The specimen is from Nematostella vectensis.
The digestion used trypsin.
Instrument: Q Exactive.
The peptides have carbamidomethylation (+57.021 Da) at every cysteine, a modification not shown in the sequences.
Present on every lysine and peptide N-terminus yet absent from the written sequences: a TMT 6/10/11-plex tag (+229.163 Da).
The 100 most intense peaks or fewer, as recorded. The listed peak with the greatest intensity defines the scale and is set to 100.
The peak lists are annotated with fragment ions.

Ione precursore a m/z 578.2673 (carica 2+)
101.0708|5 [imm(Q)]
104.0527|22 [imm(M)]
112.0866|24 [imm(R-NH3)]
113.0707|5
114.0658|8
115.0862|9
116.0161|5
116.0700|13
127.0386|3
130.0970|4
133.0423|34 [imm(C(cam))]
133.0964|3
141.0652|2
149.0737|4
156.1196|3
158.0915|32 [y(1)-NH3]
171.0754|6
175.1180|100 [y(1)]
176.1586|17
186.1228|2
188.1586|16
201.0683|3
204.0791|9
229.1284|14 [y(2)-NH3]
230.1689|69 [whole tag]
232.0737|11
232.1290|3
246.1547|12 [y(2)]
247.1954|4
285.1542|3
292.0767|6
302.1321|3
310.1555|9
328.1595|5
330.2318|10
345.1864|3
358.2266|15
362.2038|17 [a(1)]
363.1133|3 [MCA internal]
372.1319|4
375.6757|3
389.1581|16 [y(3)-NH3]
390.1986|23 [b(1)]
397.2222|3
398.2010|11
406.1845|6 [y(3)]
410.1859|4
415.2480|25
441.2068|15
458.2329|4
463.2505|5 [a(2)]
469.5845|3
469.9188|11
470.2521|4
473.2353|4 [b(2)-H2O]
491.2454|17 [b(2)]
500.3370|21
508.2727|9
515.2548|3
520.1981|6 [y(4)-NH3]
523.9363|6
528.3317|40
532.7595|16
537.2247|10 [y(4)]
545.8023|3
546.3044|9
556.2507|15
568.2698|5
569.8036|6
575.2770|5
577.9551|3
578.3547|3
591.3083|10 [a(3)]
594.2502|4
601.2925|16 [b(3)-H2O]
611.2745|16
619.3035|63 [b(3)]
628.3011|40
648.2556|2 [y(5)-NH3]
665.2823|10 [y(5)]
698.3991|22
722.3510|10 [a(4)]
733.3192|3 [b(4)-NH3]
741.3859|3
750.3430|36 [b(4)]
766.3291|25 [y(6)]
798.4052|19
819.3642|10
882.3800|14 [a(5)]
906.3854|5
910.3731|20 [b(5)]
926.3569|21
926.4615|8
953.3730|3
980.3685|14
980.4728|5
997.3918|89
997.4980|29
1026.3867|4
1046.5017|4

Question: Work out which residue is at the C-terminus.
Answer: Arginine, written R.

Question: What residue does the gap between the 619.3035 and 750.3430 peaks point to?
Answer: A difference of 131.0395 is observed; it matches methionine (M), residue mass 131.0405.

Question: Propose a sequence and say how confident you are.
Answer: CTQMCAR (0.99)